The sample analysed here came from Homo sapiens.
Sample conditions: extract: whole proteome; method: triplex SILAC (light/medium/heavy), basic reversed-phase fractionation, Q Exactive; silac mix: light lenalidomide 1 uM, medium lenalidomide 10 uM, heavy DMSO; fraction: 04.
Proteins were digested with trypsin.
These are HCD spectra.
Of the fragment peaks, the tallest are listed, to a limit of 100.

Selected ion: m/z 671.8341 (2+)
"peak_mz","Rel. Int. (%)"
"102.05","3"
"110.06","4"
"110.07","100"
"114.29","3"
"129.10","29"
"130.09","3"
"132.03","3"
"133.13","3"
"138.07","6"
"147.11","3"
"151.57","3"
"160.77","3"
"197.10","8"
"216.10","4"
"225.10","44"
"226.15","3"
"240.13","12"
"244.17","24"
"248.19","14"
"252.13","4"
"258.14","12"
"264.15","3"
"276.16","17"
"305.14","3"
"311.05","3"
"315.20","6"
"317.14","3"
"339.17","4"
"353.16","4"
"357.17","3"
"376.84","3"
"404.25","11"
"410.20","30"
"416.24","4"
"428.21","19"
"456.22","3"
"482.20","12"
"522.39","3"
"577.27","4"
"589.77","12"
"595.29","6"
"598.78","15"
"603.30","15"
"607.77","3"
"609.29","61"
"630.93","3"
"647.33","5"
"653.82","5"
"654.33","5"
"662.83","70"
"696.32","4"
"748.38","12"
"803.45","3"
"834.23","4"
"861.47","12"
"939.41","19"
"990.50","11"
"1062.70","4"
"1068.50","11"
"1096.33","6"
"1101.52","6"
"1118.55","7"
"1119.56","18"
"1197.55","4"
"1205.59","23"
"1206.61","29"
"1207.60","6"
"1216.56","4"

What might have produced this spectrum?
HSQELTNEKEK, probability 99%

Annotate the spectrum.
102.05 (imm E); 110.07 (imm H); 129.10 (y_1-H2O); 130.09 (y_1-NH3); 147.11 (y_1); 197.10 (a_2); 216.10 (internal SQ); 225.10 (b_2); 258.14 (y_2-H2O); 276.16 (y_2); 353.16 (b_3); 404.25 (y_3); 482.20 (b_4); 577.27 (b_5-H2O); 589.77 (b_10-H2O^2); 595.29 (b_5); 598.78 (b_10^2); 603.30 (y_10^2); 647.33 (y_5); 662.83 (prec-H2O^2); 696.32 (b_6); 748.38 (y_6); 861.47 (y_7); 939.41 (b_8); 990.50 (y_8); 1101.52 (y_9-NH3); 1118.55 (y_9); 1205.59 (y_10)

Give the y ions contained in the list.
y1, y2, y3, y5, y6, y7, y8, y9 and y10.